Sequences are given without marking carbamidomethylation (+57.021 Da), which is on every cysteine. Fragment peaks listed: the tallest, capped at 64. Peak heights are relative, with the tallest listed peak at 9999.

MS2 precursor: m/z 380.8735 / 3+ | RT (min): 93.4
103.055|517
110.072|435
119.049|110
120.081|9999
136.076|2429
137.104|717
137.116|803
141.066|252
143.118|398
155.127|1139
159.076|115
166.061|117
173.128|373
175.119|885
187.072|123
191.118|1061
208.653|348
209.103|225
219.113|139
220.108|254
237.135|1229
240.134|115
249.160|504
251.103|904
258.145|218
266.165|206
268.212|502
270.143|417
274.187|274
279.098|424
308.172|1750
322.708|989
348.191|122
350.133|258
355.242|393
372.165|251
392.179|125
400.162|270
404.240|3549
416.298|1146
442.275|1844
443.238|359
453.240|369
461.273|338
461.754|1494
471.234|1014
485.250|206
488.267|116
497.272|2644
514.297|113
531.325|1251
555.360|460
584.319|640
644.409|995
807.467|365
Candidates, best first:
* FAN(deam)YIEKVR: 0.99
Calculated monoisotopic mass: 1139.5975 Da | Precursor mass error: +1.0 ppm | Share of listed intensity explained: 67% | Backbone bonds with an ion: 7 of 8 | Protein's organism: Homo sapiens | Precursor neutral mass: 1139.599 Da | Order taken from the database: E6-K7
Annotated peaks:
103.055|517 = n/a
110.072|435 = n/a
119.049|110 = n/a
120.081|9999 = Imm-F
136.076|2429 = Imm-Y
137.104|717 = n/a
137.116|803 = n/a
141.066|252 = n/a
143.118|398 = n/a
155.127|1139 = n/a
159.076|115 = int. AN(deam)-CO
166.061|117 = n/a
173.128|373 = n/a
175.119|885 = y1
187.072|123 = int. AN(deam)
191.118|1061 = a2
208.653|348 = n/a
209.103|225 = n/a
219.113|139 = b2
220.108|254 = n/a
237.135|1229 = n/a
240.134|115 = int. EK-H2O
249.160|504 = n/a
251.103|904 = int. N(deam)Y-CO
258.145|218 = int. EK
266.165|206 = y4 2+
268.212|502 = n/a
270.143|417 = n/a
274.187|274 = y2
279.098|424 = int. N(deam)Y
308.172|1750 = y7 3+
322.708|989 = y5 2+
348.191|122 = n/a
350.133|258 = int. AN(deam)Y
355.242|393 = n/a
372.165|251 = n/a
392.179|125 = int. N(deam)YI
400.162|270 = n/a
404.240|3549 = y6 2+
416.298|1146 = n/a
442.275|1844 = n/a
443.238|359 = n/a
453.240|369 = y7-NH3 2+
461.273|338 = n/a
461.754|1494 = y7 2+
471.234|1014 = n/a
485.250|206 = n/a
488.267|116 = y8-H2O 2+
497.272|2644 = y8 2+
514.297|113 = y4-NH3
531.325|1251 = y4
555.360|460 = n/a
584.319|640 = n/a
644.409|995 = y5
807.467|365 = y6

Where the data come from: Derived from Homo sapiens. Sample conditions: material: formalin-fixed paraffin-embedded tumor tissue; clinical group: diffuse large B-cell lymphoma; mixed: patient tumor and super-SILAC cell line standard; extract: tryptic peptides, strong anion exchange fractionation. The digesting enzyme was trypsin. Fragment ions were generated by HCD.